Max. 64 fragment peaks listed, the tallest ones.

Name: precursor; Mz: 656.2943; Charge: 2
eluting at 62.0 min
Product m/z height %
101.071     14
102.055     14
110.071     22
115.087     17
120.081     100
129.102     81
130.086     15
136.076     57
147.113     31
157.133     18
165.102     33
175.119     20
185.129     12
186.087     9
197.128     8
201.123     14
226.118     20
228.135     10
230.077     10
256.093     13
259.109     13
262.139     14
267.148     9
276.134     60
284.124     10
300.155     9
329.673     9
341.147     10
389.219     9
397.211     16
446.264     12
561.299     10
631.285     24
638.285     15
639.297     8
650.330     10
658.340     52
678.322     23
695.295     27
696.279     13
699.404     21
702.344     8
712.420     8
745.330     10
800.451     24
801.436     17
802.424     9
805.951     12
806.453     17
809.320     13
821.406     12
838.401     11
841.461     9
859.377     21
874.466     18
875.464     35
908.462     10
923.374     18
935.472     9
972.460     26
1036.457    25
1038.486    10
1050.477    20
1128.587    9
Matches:
- FQLNNPM[Oxidation]M[Oxidation]ER: confident
PTMs: oxidation on M7 and oxidation on M8; Chemical formula: C54H86N16O18S2; Calculated monoisotopic mass: 1310.5747 Da; Precursor error: -0.5 ppm; Cleavages seen: 3 of 9; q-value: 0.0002; Observed mass: 1310.574 Da; Residues the ladder does not order: F1-Q2, N4-E9
Marked peaks: 101.071 imm. Q, 102.055 imm. E, 120.081 imm. F, 175.119 y1, 259.109 b2-NH3, 276.134 b2, 389.219 b3, 631.285 y5-CH4SO, 745.330 y6-CH4SO, 859.377 y7-CH4SO, 923.374 y7, 972.460 y8-CH4SO, 1036.457 y8

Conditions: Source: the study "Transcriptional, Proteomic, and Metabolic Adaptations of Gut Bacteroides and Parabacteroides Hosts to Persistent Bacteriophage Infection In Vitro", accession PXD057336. The digestion used trypsin. The spectra come from Orbitrap Exploris 480, and fragmentation was by HCD.